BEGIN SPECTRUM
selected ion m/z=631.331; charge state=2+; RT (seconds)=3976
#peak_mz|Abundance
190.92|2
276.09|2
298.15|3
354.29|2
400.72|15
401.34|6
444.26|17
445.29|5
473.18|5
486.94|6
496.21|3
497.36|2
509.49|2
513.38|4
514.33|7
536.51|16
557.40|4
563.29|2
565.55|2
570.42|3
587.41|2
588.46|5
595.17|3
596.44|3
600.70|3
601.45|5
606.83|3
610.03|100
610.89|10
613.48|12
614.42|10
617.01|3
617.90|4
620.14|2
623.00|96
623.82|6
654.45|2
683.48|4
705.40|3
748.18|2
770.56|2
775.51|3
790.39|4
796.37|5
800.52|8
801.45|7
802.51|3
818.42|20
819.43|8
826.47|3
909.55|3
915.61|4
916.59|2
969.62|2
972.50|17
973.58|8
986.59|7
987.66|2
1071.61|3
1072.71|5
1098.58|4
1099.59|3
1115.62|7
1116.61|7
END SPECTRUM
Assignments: 276.09 y2 +EK | 557.40 y5 +IPA | 400.72 y7^2 +SR | 972.50 y9 +GD | 1071.61 y10 +V | 536.51 y10^2 | 705.40 b6 | 818.42 b7 +I | 986.59 b9 +PA | 1115.62 b10 +E | 1098.58 b10-17 | 444.26 y4 or b4-18 | 819.43 b7 13C | 973.58 y9 13C | 987.66 b9 13C | 1099.59 b10-17 13C
Top candidate: (carb)-FVGDSRIPAEK
Confidence in the match: 0.90
Next best: none
Modified residues: carbamylation on the N-terminus
Cleavages seen: 7 of 10
Protein's organism: Bacillus subtilis
Neutral mass: 1260.647 Da
Stretches of unproven order: G3-D4, S5-R6, P8-A9

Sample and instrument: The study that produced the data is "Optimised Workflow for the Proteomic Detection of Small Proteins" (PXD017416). Sample origin: Bacillus subtilis subsp. subtilis str. 168. Recorded for this sample: strain: 168 trp+; material: cells; extract: Lys-C digest; method: LTQ Orbitrap Elite, CID. The peptide ions were fragmented by CID. Low-resolution MS/MS; allow 0.5 m/z on fragment masses.